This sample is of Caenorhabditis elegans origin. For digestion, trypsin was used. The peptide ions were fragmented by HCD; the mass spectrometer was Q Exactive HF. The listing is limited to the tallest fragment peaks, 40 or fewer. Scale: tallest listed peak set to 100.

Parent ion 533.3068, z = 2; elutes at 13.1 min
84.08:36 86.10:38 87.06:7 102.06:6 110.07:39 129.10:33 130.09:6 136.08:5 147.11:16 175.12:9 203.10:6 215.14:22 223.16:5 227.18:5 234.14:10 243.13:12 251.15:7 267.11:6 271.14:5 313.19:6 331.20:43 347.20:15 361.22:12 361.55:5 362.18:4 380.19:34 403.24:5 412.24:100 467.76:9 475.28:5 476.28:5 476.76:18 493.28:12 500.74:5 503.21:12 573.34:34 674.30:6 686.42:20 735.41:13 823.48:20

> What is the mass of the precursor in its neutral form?
Take the m/z, subtract 1.00728, multiply what remains by 2, and you get 1064.599 Da.

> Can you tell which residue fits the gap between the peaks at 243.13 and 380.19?
gap=137.06; residue=histidine (H); residue mass=137.06

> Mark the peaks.
y6^2+ (412.24); y3 (331.20); immonium H (110.07); immonium L/I (86.10); immonium K-NH3 (84.08); y4 (573.34); b3 (380.19); y1-H2O (129.10); a2 (215.14); y5 (686.42); y6 (823.48); y7^2+ (476.76); y1 (147.11); b5 (735.41); b2 (243.13); y2 (234.14); y7-H2O^2+ (467.76); HI internal (251.15); y1-NH3 (130.09); EH internal (267.11); y3-H2O (313.19); immonium E (102.06); HI-CO internal (223.16); y6-H2O^2+ (403.24); b3-H2O (362.18)

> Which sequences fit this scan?
1. IEHIK[GG]PSK	0.99

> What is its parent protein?
Large ribosomal subunit protein eL21 (rpl-21, P34334), residues 93 to 100.